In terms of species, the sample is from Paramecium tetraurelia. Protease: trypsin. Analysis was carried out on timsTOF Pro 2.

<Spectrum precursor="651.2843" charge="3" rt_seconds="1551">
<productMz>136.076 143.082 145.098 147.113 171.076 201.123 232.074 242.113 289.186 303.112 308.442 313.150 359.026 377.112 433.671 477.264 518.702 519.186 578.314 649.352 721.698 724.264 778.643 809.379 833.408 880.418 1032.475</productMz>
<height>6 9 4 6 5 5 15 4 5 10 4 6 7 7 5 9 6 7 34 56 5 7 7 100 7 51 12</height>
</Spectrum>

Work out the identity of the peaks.
147.113 [y1], 289.186 [y3], 145.098 [y3 2+], 477.264 [y5], 578.314 [y6], 649.352 [y7], 809.379 [y8], 880.418 [y9], 143.082 [b2], 303.112 [b3], 519.186 [b5], 201.123 [y2-NH3], 232.074 [internal AC[+57.0215]], 377.112 [internal C[+57.0215]TD], 136.076 [imm(Y)]

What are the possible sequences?
AAC[+57.0215]TDYTTSTAC[+57.0215]ATSTAAK [99%]

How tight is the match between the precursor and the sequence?
The deviation from the calculated m/z of 651.2839 is +0.6 ppm.